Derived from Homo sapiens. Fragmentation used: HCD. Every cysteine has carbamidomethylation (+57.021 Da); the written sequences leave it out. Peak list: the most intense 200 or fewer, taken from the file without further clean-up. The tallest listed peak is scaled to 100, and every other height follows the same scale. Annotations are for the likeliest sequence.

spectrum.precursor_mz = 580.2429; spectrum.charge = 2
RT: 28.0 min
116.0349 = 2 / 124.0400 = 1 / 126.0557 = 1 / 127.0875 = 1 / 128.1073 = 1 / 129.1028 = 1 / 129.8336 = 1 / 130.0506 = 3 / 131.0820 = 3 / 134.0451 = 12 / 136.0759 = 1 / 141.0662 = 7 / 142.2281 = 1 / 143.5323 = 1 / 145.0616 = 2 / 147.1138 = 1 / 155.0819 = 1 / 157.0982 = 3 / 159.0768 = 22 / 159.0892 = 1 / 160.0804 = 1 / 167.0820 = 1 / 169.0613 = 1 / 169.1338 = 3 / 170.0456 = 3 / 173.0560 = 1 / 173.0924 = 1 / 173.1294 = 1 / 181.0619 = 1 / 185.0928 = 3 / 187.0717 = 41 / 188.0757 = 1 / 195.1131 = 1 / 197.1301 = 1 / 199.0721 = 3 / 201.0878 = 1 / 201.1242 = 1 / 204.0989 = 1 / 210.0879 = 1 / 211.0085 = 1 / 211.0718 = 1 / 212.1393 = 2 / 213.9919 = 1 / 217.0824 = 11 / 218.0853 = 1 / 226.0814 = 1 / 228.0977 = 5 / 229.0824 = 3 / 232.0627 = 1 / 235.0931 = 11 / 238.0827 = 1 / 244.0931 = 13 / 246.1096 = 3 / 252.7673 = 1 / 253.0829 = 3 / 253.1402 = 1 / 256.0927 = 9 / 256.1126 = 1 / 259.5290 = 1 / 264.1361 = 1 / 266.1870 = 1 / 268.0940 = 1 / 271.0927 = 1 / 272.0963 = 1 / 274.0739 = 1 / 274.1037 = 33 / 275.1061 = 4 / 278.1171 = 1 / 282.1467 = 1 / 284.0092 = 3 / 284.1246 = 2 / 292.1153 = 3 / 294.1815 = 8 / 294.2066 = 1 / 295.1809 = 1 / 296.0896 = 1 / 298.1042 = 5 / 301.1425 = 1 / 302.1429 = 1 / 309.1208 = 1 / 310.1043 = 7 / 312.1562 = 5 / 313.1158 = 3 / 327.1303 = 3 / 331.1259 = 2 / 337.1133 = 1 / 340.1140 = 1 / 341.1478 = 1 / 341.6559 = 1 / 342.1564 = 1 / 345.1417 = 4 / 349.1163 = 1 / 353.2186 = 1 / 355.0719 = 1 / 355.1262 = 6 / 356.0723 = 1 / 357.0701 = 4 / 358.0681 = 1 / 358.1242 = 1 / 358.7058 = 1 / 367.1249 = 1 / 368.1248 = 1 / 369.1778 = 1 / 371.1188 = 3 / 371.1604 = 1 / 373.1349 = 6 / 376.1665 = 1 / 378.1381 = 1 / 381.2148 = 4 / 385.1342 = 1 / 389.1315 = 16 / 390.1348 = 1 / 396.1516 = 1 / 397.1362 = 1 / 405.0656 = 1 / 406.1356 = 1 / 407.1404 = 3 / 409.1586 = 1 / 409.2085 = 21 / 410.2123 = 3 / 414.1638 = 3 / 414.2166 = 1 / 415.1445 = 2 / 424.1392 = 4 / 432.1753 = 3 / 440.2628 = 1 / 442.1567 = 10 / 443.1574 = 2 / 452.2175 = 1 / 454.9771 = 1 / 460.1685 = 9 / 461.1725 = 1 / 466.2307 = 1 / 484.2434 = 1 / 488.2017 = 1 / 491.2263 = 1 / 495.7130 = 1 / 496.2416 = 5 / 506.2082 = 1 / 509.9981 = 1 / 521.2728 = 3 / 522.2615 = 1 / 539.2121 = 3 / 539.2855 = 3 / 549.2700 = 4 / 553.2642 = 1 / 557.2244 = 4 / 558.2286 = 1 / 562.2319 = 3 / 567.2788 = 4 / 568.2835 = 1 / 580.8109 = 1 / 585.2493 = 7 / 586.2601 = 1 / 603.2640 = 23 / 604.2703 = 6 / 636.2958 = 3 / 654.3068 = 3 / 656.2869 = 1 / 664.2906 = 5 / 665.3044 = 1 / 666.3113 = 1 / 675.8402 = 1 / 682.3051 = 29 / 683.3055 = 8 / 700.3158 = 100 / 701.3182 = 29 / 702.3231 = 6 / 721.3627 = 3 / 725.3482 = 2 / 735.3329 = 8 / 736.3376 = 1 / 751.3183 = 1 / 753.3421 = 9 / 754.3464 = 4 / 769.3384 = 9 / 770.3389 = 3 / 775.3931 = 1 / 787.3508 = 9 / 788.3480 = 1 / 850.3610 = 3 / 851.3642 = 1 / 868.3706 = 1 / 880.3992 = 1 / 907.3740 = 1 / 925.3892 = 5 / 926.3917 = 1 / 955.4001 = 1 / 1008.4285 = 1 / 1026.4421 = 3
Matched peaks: 700.3158 y7 | 187.0717 b2 | 274.1037 y3-H2O | 682.3051 y7-H2O | 701.3182 y7 13C | 603.2640 y6 | 159.0768 a2 | 409.2085 internal PPVN(deam) | 389.1315 y4-H2O | 244.0931 b3 | 134.0451 y1 | 235.0931 y2 | 217.0824 y2-H2O | 442.1567 b5-H2O | 787.3508 y8 | 769.3384 y8-H2O | 753.3421 b8 | 460.1685 b5 | 294.1815 internal PPV | 683.3055 y7-H2O 13C | 735.3329 b8-H2O | 585.2493 y6-H2O | 355.1262 b4-H2O | 702.3231 y7 13C2 | 604.2703 y6 13C | 373.1349 b4 | 925.3892 b10 | 312.1562 internal PVN(deam) | 567.2788 internal PPVN(deam)GT | 557.2244 b6 | 345.1417 a4 | 381.2148 internal SPPV | 754.3464 b8 13C | 275.1061 y3-H2O 13C | 410.2123 internal PPVN(deam) 13C | 169.1338 internal PV-CO | 539.2121 b6-H2O | 432.1753 a5 | 185.0928 internal SP | 407.1404 y4 | 850.3610 b9-H2O | 770.3389 y8-H2O 13C | 1026.4421 b11 | 157.0982 internal SP-CO | 292.1153 y3 | 145.0616 internal N(deam)G-CO | 725.3482 a8 | 443.1574 b5-H2O 13C | 116.0349 y1-H2O | 788.3480 y8 13C | 466.2307 internal PPVN(deam)G | 568.2835 internal PPVN(deam)GT 13C | 390.1348 y4-H2O 13C | 868.3706 b9 | 907.3740 b10-H2O | 1008.4285 b11-H2O | 955.4001 y10-H2O | 282.1467 internal SPP | 169.0613 b2-H2O | 173.0560 internal N(deam)G | 195.1131 internal PP | 188.0757 b2 13C | 197.1301 internal PV | 926.3917 b10 13C | 461.1725 b5 13C | 736.3376 b8-H2O 13C | 160.0804 a2 13C | 369.1778 internal PVN(deam)G | 506.2082 y5 | 851.3642 b9-H2O 13C | 226.0814 b3-H2O | 558.2286 b6 13C | 488.2017 y5-H2O | 218.0853 y2-H2O 13C | 264.1361 internal SPP-H2O | 167.0820 internal SP-H2O
Proposed sequence: GEGESPPVN(deam)GTD
Posterior probability: 0.99
Error: +3.1 ppm
Bonds covered: 10 of 11
Protein: MARCKS-related protein (MARCKSL1, P49006)
Protein positions: 44-55
Organism: Homo sapiens
Order not fixed by the main ion series: G1-E2